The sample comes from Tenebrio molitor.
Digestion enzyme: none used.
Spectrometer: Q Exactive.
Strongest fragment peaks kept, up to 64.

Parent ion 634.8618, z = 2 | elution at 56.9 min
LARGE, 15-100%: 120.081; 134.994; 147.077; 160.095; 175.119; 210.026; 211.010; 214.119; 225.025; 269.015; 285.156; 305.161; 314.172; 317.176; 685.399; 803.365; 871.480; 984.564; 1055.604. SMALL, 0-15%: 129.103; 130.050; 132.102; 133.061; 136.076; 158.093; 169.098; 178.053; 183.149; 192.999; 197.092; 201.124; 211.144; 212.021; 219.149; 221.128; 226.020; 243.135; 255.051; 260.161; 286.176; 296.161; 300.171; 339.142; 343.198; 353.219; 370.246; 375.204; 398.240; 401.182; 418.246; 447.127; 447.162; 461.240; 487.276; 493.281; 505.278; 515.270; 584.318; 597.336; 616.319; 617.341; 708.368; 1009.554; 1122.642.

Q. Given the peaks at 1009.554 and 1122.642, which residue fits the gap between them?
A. A residue mass of 113.084, that of leucine or isoleucine (L/I), matches the observed gap of 113.088.

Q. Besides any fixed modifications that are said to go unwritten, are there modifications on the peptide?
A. Modifications to report: none.

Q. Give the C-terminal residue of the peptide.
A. Glutamine, symbol Q.

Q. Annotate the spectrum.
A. 147.077 [y1 +Q], 260.161 [y2 +I], 685.399 [y6], 871.480 [y7 +W], 984.564 [y8 +L], 1055.604 [y9 +A], 214.119 [b2 +VN], 285.156 [b3 +A], 398.240 [b4 +L], 584.318 [b5 +W], 1009.554 [b9], 505.278 [b9²⁺], 1122.642 [b10 +I], 130.050 [y1-NH3], 243.135 [y2-NH3], 314.172 [y3-NH3], 197.092 [b2-NH3], 370.246 [a4], 286.176 [int. TAI], 300.171 [int. LW]

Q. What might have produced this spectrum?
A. VNALWPRTAIQ 0.99

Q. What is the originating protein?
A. GPI inositol-deacylase (GEV33_009789, A0A8J6HG45), residues 456 to 466.

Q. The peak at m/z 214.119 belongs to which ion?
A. At m/z 214.119: b2, corresponding to the first 2 residues (VN), charge 1+.